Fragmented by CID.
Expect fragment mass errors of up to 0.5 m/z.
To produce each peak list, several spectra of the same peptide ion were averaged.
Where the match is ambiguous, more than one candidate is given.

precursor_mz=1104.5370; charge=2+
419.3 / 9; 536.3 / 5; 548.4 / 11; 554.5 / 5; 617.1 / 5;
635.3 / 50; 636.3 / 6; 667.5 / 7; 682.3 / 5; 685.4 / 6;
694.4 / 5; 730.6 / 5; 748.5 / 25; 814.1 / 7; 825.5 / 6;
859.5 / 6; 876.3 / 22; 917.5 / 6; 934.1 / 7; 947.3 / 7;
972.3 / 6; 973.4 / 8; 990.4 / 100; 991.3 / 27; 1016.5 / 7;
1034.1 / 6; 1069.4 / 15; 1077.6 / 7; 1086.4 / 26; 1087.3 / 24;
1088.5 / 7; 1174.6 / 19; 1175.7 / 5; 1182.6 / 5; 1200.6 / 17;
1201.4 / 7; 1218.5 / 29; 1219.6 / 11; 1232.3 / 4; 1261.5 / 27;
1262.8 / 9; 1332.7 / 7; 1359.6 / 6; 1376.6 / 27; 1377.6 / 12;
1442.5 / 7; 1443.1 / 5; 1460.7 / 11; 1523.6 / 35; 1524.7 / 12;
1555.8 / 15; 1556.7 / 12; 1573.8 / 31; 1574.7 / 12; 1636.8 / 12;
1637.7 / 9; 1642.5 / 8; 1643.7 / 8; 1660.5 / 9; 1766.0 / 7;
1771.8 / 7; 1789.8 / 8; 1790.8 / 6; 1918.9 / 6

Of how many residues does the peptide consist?
19 amino acid residues.

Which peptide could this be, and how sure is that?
{"ELVTEIFDSAINQLSEEDR": "firm, 99%"}

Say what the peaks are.
419.3: y3
548.4: y4
617.1: y5-H2O
635.3: y5
636.3: y5 isotope
667.5: b6-H2O
685.4: b6
748.5: y6
859.5: y7-NH3
876.3: y7
934.1: y16++
947.3: b8
972.3: y8-H2O
973.4: y8-NH3
990.4: y8
991.3: y8 isotope
1016.5: b9-H2O
1077.6: a10
1086.4: y9-NH3
1174.6: y10
1175.7: y10 isotope
1200.6: b11-H2O
1201.4: b11-H2O isotope
1218.5: b11
1219.6: b11 isotope
1261.5: y11
1332.7: b12
1359.6: y12-NH3
1376.6: y12
1377.6: y12 isotope
1442.5: b13-H2O
1460.7: b13
1523.6: y13
1524.7: y13 isotope
1555.8: b14-H2O
1556.7: b14-H2O isotope
1573.8: b14
1574.7: b14 isotope
1636.8: y14
1637.7: y14 isotope
1766.0: y15
1771.8: b16-H2O
1789.8: b16
1790.8: b16 isotope
1918.9: b17

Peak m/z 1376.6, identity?
The ion y12 accounts for m/z 1376.6: the last 12 residues (DSAINQLSEEDR), charge 1+.

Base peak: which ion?
The identity of the m/z 990.4 peak is y8: the last 8 residues (NQLSEEDR), charge 1+.

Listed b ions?
b6, b8, b11, b12, b13, b14, b16 and b17.